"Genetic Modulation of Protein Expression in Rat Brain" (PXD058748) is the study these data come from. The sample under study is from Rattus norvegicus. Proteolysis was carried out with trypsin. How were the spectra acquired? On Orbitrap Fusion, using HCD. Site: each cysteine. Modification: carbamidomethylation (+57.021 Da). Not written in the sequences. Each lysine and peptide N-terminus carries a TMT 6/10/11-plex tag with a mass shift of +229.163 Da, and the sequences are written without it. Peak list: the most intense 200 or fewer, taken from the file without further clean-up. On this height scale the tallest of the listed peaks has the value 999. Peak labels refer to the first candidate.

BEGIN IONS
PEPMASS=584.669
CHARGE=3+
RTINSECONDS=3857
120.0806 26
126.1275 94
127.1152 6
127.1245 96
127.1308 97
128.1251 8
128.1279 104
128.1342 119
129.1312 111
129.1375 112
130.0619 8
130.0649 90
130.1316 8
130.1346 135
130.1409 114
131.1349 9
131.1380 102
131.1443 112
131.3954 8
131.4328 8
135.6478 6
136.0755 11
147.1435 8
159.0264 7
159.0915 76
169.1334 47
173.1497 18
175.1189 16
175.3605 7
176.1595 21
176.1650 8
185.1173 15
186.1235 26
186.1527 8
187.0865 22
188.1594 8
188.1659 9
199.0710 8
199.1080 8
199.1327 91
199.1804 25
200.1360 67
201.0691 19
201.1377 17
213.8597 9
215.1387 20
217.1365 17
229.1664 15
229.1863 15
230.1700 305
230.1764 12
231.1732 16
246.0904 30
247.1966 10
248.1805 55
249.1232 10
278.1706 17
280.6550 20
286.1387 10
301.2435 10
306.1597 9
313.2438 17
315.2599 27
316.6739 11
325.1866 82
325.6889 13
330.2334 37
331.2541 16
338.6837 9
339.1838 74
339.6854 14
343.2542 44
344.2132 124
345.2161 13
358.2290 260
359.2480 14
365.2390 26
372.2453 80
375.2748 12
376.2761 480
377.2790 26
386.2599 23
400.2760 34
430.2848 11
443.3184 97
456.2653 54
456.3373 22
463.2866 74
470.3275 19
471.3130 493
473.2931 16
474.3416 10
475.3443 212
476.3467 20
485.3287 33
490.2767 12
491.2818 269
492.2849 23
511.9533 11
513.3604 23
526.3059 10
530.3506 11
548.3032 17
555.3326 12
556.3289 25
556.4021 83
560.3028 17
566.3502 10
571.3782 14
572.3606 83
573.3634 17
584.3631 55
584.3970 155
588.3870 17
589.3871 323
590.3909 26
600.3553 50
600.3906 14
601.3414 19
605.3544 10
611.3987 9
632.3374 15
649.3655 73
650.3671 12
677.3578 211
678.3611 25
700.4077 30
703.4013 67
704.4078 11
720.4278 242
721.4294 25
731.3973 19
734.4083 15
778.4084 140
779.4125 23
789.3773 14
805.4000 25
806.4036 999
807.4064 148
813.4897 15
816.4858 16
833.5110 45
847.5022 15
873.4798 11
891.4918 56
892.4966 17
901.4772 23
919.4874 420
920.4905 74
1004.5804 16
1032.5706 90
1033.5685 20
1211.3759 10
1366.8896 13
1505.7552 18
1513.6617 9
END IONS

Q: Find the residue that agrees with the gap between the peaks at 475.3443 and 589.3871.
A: The gap amounts to 114.0428; the matching residue is asparagine (N) at residue mass 114.0429.

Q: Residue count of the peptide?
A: 10 residues in total.

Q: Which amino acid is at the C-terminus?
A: Lysine [K].

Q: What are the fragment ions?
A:
* 120.0806 = imm(F)
* 126.1275 = reporter
* 127.1245 = reporter
* 127.1308 = reporter
* 128.1251 = reporter
* 128.1279 = reporter
* 128.1342 = reporter
* 129.1312 = reporter
* 129.1375 = reporter
* 130.1316 = reporter
* 130.1346 = reporter
* 130.1409 = reporter
* 131.1349 = reporter
* 131.1380 = reporter
* 131.1443 = reporter
* 159.0915 = imm(W)
* 230.1700 = whole tag
* 231.1732 = whole tag iso1
* 246.0904 = internal MN
* 344.2132 = b1
* 345.2161 = b1 iso1
* 359.2480 = y1-NH3
* 376.2761 = y1
* 377.2790 = y1 iso1
* 463.2866 = a2
* 475.3443 = y2
* 476.3467 = y2 iso1
* 491.2818 = b2
* 492.2849 = b2 iso1
* 571.3782 = y3-H2O
* 572.3606 = y3-NH3
* 573.3634 = y3-NH3 iso1
* 589.3871 = y3
* 590.3909 = y3 iso1
* 649.3655 = a3
* 650.3671 = a3 iso1
* 677.3578 = b3
* 678.3611 = b3 iso1
* 703.4013 = y4-NH3
* 704.4078 = y4-NH3 iso1
* 720.4278 = y4
* 721.4294 = y4 iso1
* 778.4084 = a4
* 779.4125 = a4 iso1
* 789.3773 = b4-NH3
* 806.4036 = b4
* 807.4064 = b4 iso1
* 816.4858 = y5-NH3
* 833.5110 = y5
* 891.4918 = a5
* 892.4966 = a5 iso1
* 901.4772 = b5-H2O
* 919.4874 = b5
* 920.4905 = b5 iso1
* 1004.5804 = a6
* 1032.5706 = b6
* 1033.5685 = b6 iso1

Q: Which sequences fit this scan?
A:
1. NFWELLMNVK, 0.99

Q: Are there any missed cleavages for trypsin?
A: It has none.